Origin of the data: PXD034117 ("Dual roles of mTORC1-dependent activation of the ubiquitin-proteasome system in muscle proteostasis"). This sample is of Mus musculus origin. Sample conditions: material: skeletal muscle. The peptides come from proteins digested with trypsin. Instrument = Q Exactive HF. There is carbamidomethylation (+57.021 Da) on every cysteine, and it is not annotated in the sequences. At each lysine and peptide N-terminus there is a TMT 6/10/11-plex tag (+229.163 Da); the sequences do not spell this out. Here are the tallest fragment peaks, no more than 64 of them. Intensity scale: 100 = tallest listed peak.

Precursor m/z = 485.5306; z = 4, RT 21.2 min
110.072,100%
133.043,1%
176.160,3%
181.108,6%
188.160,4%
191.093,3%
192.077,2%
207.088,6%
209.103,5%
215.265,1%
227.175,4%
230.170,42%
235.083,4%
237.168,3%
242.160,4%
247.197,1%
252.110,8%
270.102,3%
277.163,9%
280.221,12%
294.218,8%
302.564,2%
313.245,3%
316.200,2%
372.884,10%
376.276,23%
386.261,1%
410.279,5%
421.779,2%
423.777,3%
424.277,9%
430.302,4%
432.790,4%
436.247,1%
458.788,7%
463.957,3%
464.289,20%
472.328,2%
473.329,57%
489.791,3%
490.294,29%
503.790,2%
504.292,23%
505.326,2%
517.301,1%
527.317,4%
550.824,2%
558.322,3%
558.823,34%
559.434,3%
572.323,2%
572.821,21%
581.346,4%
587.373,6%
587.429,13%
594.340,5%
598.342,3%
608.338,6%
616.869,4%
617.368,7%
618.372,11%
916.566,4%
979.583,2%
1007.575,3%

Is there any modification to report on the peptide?
No, nothing to report.

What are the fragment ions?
{"y1": 376.276, "y2": 473.329, "y2++": 237.168, "y3": 587.373, "b1": 587.429, "b1++": 294.218, "b3++": 424.277, "b4": 1007.575, "b4++": 504.292, "b5++": 572.821, "b6++": 608.338, "a1": 559.434, "a4": 979.583, "int HA-CO": 181.108, "int HA": 209.103, "int HN": 252.110, "Imm-H": 110.072, "Imm-C(cam)": 133.043, "whole tag": 230.170}

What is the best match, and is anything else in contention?
KPYCHAHNPK
P(correct): 99%
Runners-up: none in contention

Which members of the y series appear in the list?
y1, y2 and y3.

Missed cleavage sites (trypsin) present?
None were missed.